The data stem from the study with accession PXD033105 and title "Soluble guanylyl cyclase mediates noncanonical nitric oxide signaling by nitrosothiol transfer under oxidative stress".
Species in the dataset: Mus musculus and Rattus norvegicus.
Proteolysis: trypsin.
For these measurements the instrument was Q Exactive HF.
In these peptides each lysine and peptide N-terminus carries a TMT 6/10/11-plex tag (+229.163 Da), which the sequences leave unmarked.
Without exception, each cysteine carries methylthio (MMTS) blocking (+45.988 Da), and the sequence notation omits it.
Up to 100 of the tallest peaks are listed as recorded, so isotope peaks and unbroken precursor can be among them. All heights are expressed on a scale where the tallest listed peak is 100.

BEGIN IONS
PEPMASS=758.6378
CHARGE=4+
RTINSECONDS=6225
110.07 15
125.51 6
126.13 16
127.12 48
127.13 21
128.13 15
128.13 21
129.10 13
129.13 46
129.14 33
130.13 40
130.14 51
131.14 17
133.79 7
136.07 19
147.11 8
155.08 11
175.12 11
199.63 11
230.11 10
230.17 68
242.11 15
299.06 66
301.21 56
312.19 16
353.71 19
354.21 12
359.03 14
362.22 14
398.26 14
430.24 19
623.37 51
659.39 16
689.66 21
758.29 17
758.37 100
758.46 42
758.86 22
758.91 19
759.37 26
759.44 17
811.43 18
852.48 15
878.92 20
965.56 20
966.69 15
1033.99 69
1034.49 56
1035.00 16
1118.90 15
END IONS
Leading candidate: APPQTQLPSGASSGTGSASATHGGGPLPGTR - 90%
Chemical formula: C124[13C]4H208N39[15N]O45
Theoretical neutral mass: 3030.5322 Da
Explained intensity: 61%
Backbone bonds with an ion: 8 of 30
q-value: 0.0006
Peak assignments:
| m/z | ion |
|---|---|
| 110.07 | immonium H |
| 126.13 | reporter ion |
| 127.12 | reporter ion |
| 127.13 | reporter ion |
| 128.13 | reporter ion |
| 128.13 | reporter ion |
| 129.13 | reporter ion |
| 129.14 | reporter ion |
| 130.13 | reporter ion |
| 130.14 | reporter ion |
| 131.14 | reporter ion |
| 155.08 | internal GP |
| 175.12 | y1 |
| 230.11 | internal QT |
| 230.17 | cleaved tag |
| 242.11 | internal PSG |
| 301.21 | b1 |
| 398.26 | b2 |
| 430.24 | y4 |
| 623.37 | b4 |
| 689.66 | y24^3+ |
| 811.43 | y9 |
| 852.48 | b6 |
| 965.56 | b7 |
| 1033.99 | y24^2+ |
| 1034.49 | y24^2+ isotope |
| 1035.00 | y24^2+ 2nd isotope |